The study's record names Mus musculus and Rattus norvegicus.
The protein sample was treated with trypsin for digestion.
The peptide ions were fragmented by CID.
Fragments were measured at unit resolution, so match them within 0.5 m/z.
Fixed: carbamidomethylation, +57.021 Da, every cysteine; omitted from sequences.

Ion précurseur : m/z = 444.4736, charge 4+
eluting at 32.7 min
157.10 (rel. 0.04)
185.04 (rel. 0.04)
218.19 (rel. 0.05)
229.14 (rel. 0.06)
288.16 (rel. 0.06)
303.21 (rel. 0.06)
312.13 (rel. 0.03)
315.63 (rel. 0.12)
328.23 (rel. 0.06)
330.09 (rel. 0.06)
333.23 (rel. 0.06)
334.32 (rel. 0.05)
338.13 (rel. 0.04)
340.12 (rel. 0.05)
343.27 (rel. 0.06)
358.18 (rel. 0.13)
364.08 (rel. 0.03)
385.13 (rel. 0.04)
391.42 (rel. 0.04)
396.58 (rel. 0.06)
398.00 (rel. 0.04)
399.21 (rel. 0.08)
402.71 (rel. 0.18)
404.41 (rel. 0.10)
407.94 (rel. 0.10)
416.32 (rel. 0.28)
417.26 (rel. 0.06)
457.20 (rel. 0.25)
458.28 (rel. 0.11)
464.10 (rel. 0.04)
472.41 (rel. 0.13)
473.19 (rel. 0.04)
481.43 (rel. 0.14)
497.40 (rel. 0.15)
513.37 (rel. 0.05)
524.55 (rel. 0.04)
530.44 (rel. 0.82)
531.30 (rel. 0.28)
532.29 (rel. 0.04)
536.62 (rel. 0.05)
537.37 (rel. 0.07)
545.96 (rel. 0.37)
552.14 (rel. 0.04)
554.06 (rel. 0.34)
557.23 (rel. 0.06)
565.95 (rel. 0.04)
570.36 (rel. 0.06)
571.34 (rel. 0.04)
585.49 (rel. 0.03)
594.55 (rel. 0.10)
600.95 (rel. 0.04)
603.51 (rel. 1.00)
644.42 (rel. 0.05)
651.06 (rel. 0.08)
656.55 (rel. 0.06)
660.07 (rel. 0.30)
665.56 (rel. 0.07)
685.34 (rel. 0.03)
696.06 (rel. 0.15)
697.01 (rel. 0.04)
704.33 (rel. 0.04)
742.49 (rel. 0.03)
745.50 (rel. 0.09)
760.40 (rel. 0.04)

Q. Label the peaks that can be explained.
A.
- 218.19: y2 +AK
- 333.23: y3 +D
- 481.43: y8(2+)
- 545.96: y9(2+) +E
- 603.51: y10(2+) +D
- 402.71: y10(3+)
- 660.07: y11(2+) +L
- 328.23: b3 +KQA
- 457.20: b4 +E
- 570.36: b5 +L
- 651.06: y11-H2O(2+)
- 407.94: b7(2+) or y7-H2O(2+)
- 472.41: b8(2+) or y8-H2O(2+)
- 458.28: b4 isotope

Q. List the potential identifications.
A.
  KQAELDEEEKEIDAK: 99%